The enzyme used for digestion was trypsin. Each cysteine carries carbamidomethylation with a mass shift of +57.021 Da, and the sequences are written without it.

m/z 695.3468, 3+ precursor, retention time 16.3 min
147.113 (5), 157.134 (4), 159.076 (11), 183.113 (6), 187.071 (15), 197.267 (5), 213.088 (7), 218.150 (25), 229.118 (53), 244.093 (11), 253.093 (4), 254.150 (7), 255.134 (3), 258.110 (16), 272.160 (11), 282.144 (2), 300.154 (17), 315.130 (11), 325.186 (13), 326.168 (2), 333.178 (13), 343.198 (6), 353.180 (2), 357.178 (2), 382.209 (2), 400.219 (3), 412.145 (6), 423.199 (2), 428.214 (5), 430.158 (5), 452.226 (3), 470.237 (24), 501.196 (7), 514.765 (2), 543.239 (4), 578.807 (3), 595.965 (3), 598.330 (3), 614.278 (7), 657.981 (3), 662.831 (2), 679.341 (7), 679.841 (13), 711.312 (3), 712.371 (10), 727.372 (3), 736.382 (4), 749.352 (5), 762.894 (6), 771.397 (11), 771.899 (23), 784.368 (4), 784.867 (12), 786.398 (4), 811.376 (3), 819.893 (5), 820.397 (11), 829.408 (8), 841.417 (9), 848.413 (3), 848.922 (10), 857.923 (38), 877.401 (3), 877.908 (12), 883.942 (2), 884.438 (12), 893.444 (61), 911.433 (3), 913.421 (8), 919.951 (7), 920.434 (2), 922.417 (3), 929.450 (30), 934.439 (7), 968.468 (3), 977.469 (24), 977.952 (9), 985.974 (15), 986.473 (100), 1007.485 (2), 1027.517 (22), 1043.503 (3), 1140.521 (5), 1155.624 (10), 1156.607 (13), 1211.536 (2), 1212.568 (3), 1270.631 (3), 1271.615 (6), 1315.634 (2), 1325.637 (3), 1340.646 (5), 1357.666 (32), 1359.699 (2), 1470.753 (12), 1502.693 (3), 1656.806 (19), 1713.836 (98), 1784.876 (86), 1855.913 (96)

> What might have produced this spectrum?
LN(+0.98)AAGDAISDKVSENKHDAK
Confidence: confident
Runners-up: nothing close

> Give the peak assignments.
147.113 is y1, 159.076 is int(N(+0.98)A-CO), 187.071 is int(N(+0.98)A), 218.150 is y2, 229.118 is b2, 244.093 is int(EN), 253.093 is int(HD), 258.110 is int(N(+0.98)AA), 272.160 is a3, 282.144 is b3-H2O, 300.154 is b3, 315.130 is int(N(+0.98)AAG), 333.178 is y3, 343.198 is int(DKV), 353.180 is b4-H2O, 357.178 is int(GDAI), 400.219 is a5, 428.214 is b5, 452.226 is y4-H2O, 470.237 is y4, 543.239 is b6, 598.330 is y5, 614.278 is b7, 679.341 is y12 2+, 712.371 is y6, 727.372 is b8, 762.894 is y14-NH3 2+, 771.397 is y14 2+, 819.893 is y15-H2O 2+, 820.397 is y15-NH3 2+, 841.417 is y7, 848.413 is y16-H2O 2+, 848.922 is y16-NH3 2+, 883.942 is y17-H2O 2+, 884.438 is y17-NH3 2+, 911.433 is y8-NH3, 919.951 is y18-NH3 2+, 977.469 is y19-NH3 2+, 985.974 is y19 2+, 1027.517 is y9, 1155.624 is y10, 1270.631 is y11, 1340.646 is y12-NH3, 1357.666 is y12, 1470.753 is y13, 1656.806 is y15, 1713.836 is y16, 1784.876 is y17, 1855.913 is y18